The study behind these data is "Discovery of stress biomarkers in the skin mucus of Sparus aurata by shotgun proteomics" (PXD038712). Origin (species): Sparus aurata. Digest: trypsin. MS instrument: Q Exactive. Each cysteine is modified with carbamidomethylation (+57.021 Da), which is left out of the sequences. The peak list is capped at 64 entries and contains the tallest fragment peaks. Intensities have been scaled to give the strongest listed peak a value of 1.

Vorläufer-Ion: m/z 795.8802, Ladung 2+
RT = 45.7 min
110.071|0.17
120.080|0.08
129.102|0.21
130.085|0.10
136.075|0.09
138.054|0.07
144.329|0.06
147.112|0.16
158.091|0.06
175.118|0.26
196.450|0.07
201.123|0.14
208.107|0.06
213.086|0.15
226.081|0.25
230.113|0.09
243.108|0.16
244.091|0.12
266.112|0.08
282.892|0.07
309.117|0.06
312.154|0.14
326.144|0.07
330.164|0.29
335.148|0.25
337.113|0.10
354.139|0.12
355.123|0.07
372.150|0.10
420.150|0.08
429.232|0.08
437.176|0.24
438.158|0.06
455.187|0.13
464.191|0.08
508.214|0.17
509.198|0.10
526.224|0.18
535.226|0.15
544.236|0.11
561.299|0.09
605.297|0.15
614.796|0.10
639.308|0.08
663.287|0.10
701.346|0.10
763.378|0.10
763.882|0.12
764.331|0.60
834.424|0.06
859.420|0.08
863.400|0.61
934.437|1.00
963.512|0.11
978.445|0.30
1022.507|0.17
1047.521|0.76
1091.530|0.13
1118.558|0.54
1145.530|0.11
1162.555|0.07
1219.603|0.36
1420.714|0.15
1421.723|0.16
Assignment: ENQTALAVTQAECR (very strong)
Molecular formula: C63H107N21O25S; Calculated monoisotopic mass: 1589.7468 Da; Error: -0.6 ppm; Bonds covered: 12 of 13; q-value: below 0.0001; Protein: Kinectin 1 (KTN1, A0A671USX8); Protein positions: 967-980; Taxon: Sparus aurata
Assigned peaks:
110.071|0.17 = unassigned
120.080|0.08 = unassigned
129.102|0.21 = unassigned
130.085|0.10 = unassigned
136.075|0.09 = unassigned
138.054|0.07 = unassigned
144.329|0.06 = unassigned
147.112|0.16 = unassigned
158.091|0.06 = y1-NH3
175.118|0.26 = y1
196.450|0.07 = unassigned
201.123|0.14 = internal VT
208.107|0.06 = unassigned
213.086|0.15 = unassigned
226.081|0.25 = b2-H2O
230.113|0.09 = internal QT
243.108|0.16 = internal NQ
244.091|0.12 = b2
266.112|0.08 = unassigned
282.892|0.07 = unassigned
309.117|0.06 = unassigned
312.154|0.14 = unassigned
326.144|0.07 = unassigned
330.164|0.29 = unassigned
335.148|0.25 = y2
337.113|0.10 = unassigned
354.139|0.12 = b3-H2O
355.123|0.07 = b3-NH3
372.150|0.10 = b3
420.150|0.08 = unassigned
429.232|0.08 = unassigned
437.176|0.24 = unassigned
438.158|0.06 = unassigned
455.187|0.13 = b4-H2O
464.191|0.08 = y3
508.214|0.17 = unassigned
509.198|0.10 = unassigned
526.224|0.18 = b5-H2O
535.226|0.15 = y4
544.236|0.11 = b5
561.299|0.09 = unassigned
605.297|0.15 = unassigned
614.796|0.10 = unassigned
639.308|0.08 = b6-H2O
663.287|0.10 = y5
701.346|0.10 = unassigned
763.378|0.10 = unassigned
763.882|0.12 = unassigned
764.331|0.60 = y6
834.424|0.06 = unassigned
859.420|0.08 = unassigned
863.400|0.61 = y7
934.437|1.00 = y8
963.512|0.11 = unassigned
978.445|0.30 = unassigned
1022.507|0.17 = unassigned
1047.521|0.76 = y9
1091.530|0.13 = unassigned
1118.558|0.54 = y10
1145.530|0.11 = unassigned
1162.555|0.07 = unassigned
1219.603|0.36 = y11
1420.714|0.15 = unassigned
1421.723|0.16 = unassigned